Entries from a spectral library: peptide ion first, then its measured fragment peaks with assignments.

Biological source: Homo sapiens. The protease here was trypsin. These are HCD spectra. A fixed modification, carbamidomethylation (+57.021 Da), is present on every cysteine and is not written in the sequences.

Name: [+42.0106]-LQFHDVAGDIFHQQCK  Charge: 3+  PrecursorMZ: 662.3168
(130.086,35) "y(1)-NH3"
(133.043,27) "immonium C(cam)"
(136.076,44)
(147.113,50) "y(1)"
(155.118,63)
(159.092,20)
(166.061,22)
(169.097,37)
(173.128,83)
(175.119,36)
(187.108,41) "internal-DV-CO"
(201.123,19)
(211.144,34)
(215.103,22) "internal-DV"
(216.098,31)
(225.124,21)
(253.093,62) "internal-HD"
(256.166,17) "a(2)"
(257.140,34) "internal-FH-CO"
(266.125,27) "internal-HQ"
(266.150,27) "b(2)-H2O"
(268.108,21)
(284.161,92) "b(2)"
(285.135,74) "internal-FH"
(289.097,31) "internal-QC"
(307.143,60) "y(2)"
(332.160,27)
(342.161,26) "b(5)²⁺"
(350.664,49) "y(5)²⁺"
(352.162,18) "internal-HDV"
(394.184,28) "internal-HQQ"
(400.161,58) "internal-FHD"
(413.193,17) "internal-QFH"
(417.192,26) "y(3)-H2O"
(418.176,25) "y(3)-NH3"
(424.199,21) "y(6)²⁺"
(435.202,20) "y(3)"
(511.194,22)
(545.251,33) "y(4)-H2O"
(546.233,52) "y(4)-NH3"
(563.260,42) "y(4)"
(595.247,25)
(683.318,46) "b(5)"
(699.414,19)
(700.320,100) "y(5)"
(742.316,25)
(763.413,19)
(764.416,23)
(769.358,17)
(777.860,22) "y(13)²⁺"
(782.383,33) "b(6)"
(813.503,23)
(847.389,61) "y(6)"
(877.501,17)
(952.463,21)
(976.562,21)
(1025.470,63) "b(9)"
(1040.565,20)
(1047.603,29)
(1107.572,18)
(1132.521,30) "y(9)"
(1203.562,41) "y(10)"
(1285.616,19) "b(11)"
(1417.653,30) "y(12)"
Estimated probability: 99%